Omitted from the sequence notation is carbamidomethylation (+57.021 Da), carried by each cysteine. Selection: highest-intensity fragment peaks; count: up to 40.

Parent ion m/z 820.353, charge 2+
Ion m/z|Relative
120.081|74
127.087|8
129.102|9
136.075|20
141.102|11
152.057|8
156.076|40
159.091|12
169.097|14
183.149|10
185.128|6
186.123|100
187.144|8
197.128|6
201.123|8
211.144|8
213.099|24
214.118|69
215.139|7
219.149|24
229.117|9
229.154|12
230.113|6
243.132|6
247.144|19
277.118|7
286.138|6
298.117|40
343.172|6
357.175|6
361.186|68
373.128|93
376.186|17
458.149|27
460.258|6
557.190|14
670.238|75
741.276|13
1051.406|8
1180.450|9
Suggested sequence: [Acetyl]-MEYEGERNEVGER
Estimated confidence: 90%
Also possible: none
Modifications: acetylation on the N-terminus; Monoisotopic mass: 1638.6944 Da; Explained intensity: 13%; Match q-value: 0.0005; Source protein: Radial spoke head 1 homolog (Rsph1, A0A494B9F6); Position in protein: 1-13; Species: Mus musculus
Labelled peaks:
361.186	y3
136.075	Imm-Y
1180.450	b9
1051.406	b8
343.172	y3-H2O
460.258	y4

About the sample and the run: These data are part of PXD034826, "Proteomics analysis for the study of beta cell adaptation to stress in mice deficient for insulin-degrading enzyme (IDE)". Origin (species): Mus musculus. The enzyme used for digestion was trypsin. Note that the instrument was timsTOF. Where isotope peaks gave a fragment's charge, it was converted to its singly charged m/z.